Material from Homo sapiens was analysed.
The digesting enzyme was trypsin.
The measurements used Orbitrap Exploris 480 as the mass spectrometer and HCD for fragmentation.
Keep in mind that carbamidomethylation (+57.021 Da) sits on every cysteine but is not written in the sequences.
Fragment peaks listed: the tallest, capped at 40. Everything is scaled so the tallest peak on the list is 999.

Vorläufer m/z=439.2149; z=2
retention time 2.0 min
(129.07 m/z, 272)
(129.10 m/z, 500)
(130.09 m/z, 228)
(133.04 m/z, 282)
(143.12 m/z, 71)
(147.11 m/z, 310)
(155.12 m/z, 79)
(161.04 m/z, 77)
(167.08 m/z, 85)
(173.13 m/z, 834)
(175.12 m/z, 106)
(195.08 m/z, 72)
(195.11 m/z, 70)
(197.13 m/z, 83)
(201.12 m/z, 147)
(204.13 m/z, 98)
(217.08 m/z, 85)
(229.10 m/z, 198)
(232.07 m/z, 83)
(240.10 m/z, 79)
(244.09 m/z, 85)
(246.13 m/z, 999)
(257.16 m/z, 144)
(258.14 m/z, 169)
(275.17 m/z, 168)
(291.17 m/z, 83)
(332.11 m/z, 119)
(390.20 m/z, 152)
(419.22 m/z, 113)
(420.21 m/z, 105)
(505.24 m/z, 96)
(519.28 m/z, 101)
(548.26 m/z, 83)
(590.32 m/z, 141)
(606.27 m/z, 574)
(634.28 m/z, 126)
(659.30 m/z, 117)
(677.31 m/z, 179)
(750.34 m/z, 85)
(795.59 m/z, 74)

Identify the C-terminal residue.
K, that is, lysine.

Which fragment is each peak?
{"147.11": "y1 +K", "204.13": "y2 +G", "419.22": "y4 +SQ", "548.26": "y5 +E", "677.31": "y6 +E", "201.12": "b2 +SL", "129.10": "y1-H2O", "130.09": "y1-NH3", "659.30": "y6-H2O", "173.13": "a2"}

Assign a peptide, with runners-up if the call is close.
SLEESQGK
Estimated confidence: firm
Also possible: none found

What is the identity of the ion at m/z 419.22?
Ion: y4. m/z: 419.22. Corresponds to the last 4 residues (SQGK), charge 1+.

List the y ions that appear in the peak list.
y1, y2, y4, y5 and y6.

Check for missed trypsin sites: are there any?
No missed cleavages.

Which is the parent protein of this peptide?
Hyaluronan mediated motility receptor (HMMR, O75330), residues 201 to 208.